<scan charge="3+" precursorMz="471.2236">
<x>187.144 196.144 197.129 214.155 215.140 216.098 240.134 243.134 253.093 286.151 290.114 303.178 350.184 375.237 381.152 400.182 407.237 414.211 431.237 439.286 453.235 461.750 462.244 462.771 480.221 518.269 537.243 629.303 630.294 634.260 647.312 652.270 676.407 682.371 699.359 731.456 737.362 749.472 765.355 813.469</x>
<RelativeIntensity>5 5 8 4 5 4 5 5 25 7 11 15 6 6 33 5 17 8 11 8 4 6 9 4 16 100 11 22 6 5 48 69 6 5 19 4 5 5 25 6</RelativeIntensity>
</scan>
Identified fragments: [(303.178, "y2"), (431.237, "y3"), (518.269, "y4"), (647.312, "y5"), (253.093, "b2"), (381.152, "b3"), (480.221, "b4"), (537.243, "b5"), (652.270, "b6"), (765.355, "b7"), (286.151, "y2-NH3"), (414.211, "y3-NH3"), (629.303, "y5-H2O"), (634.260, "b6-H2O"), (737.362, "a7"), (215.140, "internal LE-CO"), (216.098, "internal SQ"), (243.134, "internal LE"), (400.182, "internal QVGD")]
Top hit: DHQVGDLESQQR (secure, 99%)
Chemical formula: C56H90N20O23
Error: +0.1 ppm
Share of listed intensity explained: 74%
Bond coverage: 9 of 11
Protein's organism: Saccharomyces cerevisiae
Precursor neutral mass: 1410.649 Da
Order not fixed by the main ion series: D1-H2, Q11-R12

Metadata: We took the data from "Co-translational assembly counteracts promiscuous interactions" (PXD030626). The sample was prepared from Saccharomyces cerevisiae. Sample conditions: material: affinity pull-down eluate. Peptides were generated by digestion with trypsin. The measurements were made on Orbitrap Fusion Lumos. Multiply charged fragments may be listed at their singly charged m/z, since the data were charge-deconvoluted.